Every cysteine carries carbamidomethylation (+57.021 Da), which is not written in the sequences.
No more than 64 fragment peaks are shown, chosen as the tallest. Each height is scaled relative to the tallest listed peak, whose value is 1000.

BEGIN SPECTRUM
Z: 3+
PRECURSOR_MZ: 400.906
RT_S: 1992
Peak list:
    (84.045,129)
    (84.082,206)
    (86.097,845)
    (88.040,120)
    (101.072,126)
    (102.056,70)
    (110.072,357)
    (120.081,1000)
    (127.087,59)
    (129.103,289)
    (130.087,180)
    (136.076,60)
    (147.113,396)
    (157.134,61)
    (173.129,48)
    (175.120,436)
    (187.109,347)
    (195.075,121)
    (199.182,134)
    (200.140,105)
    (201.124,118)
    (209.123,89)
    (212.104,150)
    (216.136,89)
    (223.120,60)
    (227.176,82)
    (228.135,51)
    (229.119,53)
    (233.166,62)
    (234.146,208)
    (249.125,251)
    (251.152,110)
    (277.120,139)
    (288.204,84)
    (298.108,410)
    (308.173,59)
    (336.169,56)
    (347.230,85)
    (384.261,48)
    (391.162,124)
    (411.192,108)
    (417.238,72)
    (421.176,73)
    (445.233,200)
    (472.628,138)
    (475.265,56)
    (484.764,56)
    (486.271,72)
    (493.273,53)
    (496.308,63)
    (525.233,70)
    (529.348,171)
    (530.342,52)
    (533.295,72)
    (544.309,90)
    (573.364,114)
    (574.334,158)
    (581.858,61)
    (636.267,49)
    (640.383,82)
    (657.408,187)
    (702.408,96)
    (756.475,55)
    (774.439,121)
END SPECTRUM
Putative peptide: HLGHVQQLLR (99%)
Modified residues: none; Calculated mass: 1199.6887 Da; Explained intensity: 31%; Cleavages seen: 7 of 9; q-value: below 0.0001; Organism: Homo sapiens; Precursor neutral mass: 1199.696 Da; Order not shown by the fragments: H1-L2, Q7-L8
Peak assignments:
y1 175.12
y2 288.20
y4 529.35
y5 657.41
y6 756.48
b2 251.15
b3 308.17
b4 445.23
b4^2+ 223.12
y3-NH3 384.26
y5-NH3 640.38
a4 417.24
immonium Q-NH3 84.05
immonium L/I 86.10
immonium Q 101.07
immonium H 110.07

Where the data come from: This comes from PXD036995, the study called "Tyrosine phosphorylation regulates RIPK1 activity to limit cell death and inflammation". The sample material stems from Homo sapiens. Proteolytic enzyme: trypsin. Fragment spectra were generated by HCD and measured on Orbitrap Fusion.